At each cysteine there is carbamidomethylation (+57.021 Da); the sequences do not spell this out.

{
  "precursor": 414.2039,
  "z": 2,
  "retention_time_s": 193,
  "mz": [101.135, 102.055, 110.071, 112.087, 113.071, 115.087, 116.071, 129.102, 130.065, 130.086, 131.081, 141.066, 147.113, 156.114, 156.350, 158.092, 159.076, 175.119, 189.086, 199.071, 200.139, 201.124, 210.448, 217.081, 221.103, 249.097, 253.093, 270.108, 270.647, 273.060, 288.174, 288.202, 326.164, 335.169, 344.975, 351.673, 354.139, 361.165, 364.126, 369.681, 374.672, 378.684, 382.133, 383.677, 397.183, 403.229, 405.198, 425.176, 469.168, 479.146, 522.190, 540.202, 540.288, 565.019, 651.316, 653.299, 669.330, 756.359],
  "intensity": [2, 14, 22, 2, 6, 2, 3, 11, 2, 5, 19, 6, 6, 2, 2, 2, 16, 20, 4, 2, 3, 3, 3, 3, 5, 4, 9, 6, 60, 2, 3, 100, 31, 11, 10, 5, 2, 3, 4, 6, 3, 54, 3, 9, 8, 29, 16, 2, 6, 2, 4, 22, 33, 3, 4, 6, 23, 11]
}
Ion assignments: immonium E 102.06, immonium H 110.07, immonium R-NH3 112.09, a_2 131.08, b_2-H2O 141.07, y_1-NH3 158.09, b_2 159.08, y_1 175.12, SE-CO internal 189.09, SE-H2O internal 199.07, SE internal 217.08, HD internal 253.09, b_3-H2O 270.11, y_4²⁺ 270.65, y_2 288.20, y_5-H2O²⁺ 326.16, y_5²⁺ 335.17, SEH internal 354.14, EHD-H2O internal 364.13, y_6-H2O²⁺ 369.68, y_6²⁺ 378.68, EHD internal 382.13, a_4 397.18, y_3 403.23, prec-H2O²⁺ 405.20, b_4 425.18, SEHD internal 469.17, b_5-H2O 522.19, b_5 540.20, y_4 540.29, y_5-H2O 651.32, y_5 669.33, y_6 756.36
Possible peptides:
- ASEHDIR (confident)
Mods: none; Formula: C33H54N12O13; Theoretical neutral mass: 826.3933 Da; Error: -0.1 ppm; Share of listed intensity explained: 84%; Cleavages seen: 6 of 6; Protein's organism: Marchantia polymorpha; Stretches of unproven order: none

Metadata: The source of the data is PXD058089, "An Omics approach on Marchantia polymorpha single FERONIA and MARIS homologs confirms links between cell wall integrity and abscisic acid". Sampled organism(s): Marchantia polymorpha. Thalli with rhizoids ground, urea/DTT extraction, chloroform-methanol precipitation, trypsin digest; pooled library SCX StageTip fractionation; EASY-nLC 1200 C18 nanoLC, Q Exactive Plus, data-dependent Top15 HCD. Conditions of this sample: run type: fraction series; material: thallus with rhizoids; pooled conditions: Tak-1, Tak-2, Mpfer-1, Mpmri-1; extract: strong cation exchange fractionation; fraction: SCX fraction 7. The protein sample was treated with trypsin for digestion. Run on Q Exactive Plus, fragmented with HCD.